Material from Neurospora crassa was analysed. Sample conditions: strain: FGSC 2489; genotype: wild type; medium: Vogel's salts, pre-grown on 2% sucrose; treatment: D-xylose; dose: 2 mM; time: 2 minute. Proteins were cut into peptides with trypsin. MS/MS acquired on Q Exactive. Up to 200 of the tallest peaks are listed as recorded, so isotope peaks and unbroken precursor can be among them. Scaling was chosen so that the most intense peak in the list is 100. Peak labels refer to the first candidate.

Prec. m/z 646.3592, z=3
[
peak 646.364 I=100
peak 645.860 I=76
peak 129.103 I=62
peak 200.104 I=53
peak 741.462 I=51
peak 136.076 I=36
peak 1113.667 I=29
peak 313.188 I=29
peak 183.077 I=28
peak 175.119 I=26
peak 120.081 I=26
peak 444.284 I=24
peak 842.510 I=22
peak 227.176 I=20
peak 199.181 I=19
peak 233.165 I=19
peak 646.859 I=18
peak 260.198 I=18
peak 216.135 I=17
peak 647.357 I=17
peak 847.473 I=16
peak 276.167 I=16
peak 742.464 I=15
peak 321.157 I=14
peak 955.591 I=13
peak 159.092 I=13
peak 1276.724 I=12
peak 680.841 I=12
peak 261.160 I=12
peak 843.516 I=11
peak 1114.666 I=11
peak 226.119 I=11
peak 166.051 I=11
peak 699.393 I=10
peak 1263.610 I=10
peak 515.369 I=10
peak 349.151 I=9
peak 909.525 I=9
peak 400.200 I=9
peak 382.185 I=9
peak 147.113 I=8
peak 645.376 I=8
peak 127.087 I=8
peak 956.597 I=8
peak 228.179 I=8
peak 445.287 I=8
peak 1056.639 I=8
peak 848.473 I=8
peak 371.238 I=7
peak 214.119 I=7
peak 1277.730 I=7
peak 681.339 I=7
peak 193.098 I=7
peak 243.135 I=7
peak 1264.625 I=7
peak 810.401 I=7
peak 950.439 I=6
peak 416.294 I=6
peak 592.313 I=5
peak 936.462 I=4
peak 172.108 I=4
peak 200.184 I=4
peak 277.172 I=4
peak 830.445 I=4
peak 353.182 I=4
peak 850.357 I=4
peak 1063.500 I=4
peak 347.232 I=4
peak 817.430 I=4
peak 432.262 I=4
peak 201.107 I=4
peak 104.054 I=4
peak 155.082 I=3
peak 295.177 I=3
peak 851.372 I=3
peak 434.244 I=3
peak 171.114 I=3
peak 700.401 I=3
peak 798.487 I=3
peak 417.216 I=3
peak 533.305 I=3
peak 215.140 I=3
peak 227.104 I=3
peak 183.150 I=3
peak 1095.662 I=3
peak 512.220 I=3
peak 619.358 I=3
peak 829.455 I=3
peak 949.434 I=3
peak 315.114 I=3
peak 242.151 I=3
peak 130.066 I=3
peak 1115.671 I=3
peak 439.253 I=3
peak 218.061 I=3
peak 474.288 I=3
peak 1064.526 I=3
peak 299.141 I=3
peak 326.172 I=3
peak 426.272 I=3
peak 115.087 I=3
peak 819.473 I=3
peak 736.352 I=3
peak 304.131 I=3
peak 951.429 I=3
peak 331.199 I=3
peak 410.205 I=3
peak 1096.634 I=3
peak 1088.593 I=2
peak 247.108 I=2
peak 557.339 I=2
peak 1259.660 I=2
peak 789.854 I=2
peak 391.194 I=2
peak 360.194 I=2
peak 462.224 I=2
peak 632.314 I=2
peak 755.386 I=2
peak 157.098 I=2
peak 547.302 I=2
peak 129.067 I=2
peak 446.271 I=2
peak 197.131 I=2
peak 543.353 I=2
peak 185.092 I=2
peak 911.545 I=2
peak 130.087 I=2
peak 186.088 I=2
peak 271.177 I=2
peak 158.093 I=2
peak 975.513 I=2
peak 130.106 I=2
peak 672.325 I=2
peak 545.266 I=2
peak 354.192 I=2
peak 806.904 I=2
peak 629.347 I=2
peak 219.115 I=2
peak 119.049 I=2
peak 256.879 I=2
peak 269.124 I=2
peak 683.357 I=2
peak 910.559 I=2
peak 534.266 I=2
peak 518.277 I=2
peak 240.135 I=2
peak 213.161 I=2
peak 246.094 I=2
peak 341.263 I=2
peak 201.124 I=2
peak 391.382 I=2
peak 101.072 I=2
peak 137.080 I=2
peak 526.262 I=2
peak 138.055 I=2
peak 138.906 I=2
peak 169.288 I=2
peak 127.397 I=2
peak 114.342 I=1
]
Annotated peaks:
y1 +R 175.119
y3 +IK 416.294
y4 +V 515.369
y6 +PE 741.462
y6++ 371.238
y7 +T 842.510
y8 +L 955.591
y9 +T 1056.639
y10 +G 1113.667
y10++ 557.339
y11 +Y 1276.724
b2 +AQ 200.104
b3 +I 313.188
y1-NH3 158.093
y10-H2O 1095.662
y10-NH3 1096.634
b2-NH3 183.077
b3-H2O 295.177
b4-NH3 353.182
a2 172.108
internal GAG 186.088
internal IGA 242.151
internal PEV 326.172
internal GAGY 349.151
internal PEVI 439.253
Q immonium 101.072
Y immonium 136.076
Y immonium isotope 137.080
b2 isotope 201.107
y6 isotope 742.464
y7 isotope 843.516
y8 isotope 956.597
y10 isotope 1114.666
y10 2nd isotope 1115.671
y11 isotope 1277.730
Ranking:
- AQIGAGYYGTLTPEVIKR	probable
Monoisotopic mass: 1936.0418 Da
From protein: Glycine cleavage system P protein (NCU02475, Q7SG89)
Location: 170-187
Species: Neurospora crassa
Observed mass: 1936.056 Da